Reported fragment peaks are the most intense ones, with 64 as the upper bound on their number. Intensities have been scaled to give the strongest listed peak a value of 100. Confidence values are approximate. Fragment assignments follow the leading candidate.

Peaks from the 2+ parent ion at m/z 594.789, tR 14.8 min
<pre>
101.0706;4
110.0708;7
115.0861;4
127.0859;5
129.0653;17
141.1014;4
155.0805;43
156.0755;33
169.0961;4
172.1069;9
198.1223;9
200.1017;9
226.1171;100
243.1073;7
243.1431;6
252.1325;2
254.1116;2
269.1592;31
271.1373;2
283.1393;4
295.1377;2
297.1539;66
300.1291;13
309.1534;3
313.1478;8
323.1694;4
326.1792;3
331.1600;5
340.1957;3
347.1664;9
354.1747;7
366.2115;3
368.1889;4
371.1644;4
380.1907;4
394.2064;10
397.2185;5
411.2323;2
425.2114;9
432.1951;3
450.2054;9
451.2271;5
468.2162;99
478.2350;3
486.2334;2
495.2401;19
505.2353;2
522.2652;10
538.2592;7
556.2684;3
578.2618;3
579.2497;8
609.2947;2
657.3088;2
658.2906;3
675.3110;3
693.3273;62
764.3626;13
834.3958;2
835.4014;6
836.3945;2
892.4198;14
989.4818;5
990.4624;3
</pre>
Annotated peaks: a2 at 101.0706, imm H at 110.0708, PG-CO internal at 127.0859, b2 at 129.0653, AP-CO internal at 141.1014, PG internal at 155.0805, y1 at 156.0755, AP internal at 169.0961, a3 at 172.1069, PQ-CO internal at 198.1223, b3 at 200.1017, PQ internal at 226.1171, y2 at 243.1073, a4 at 269.1592, GAPG internal at 283.1393, b4 at 297.1539, y3 at 300.1291, PAGS internal at 313.1478, PQP internal at 323.1694, a5 at 326.1792, y7^2 at 347.1664, b5 at 354.1747, AAPQ internal at 368.1889, y4 at 371.1644, APQP internal at 394.2064, a6 at 397.2185, b6 at 425.2114, y5-H2O at 450.2054, PQPAG internal at 451.2271, y5 at 468.2162, b7-H2O at 478.2350, y11-H2O^2 at 486.2334, y11^2 at 495.2401, PGAAPQ internal at 522.2652, PQPAGS internal at 538.2592, y6-H2O at 578.2618, y6-NH3 at 579.2497, y7-H2O at 675.3110, y7 at 693.3273, y8 at 764.3626, y9 at 835.4014, y10 at 892.4198, y11 at 989.4818
Top candidate: AGAPGAAPQPAGSH
Certainty: 99%
Mods: none
Matched intensity: 92%
Cleavages seen: 11 of 13
Measured neutral mass: 1187.563 Da

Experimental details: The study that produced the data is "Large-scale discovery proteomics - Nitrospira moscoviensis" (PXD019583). Species: Nitrospira moscoviensis. Sample details: run type: fraction series; strain: M-1; genome: NZ_CP011801.1; material: cells; medium: NOB mineral salts medium with nitrite; setting: membrane bioreactor, steady state; extract: soluble protein fraction, high pH reversed-phase fractionated; fraction: high pH fraction 2. The peptides result from digestion with trypsin. Note that the instrument was Q Exactive.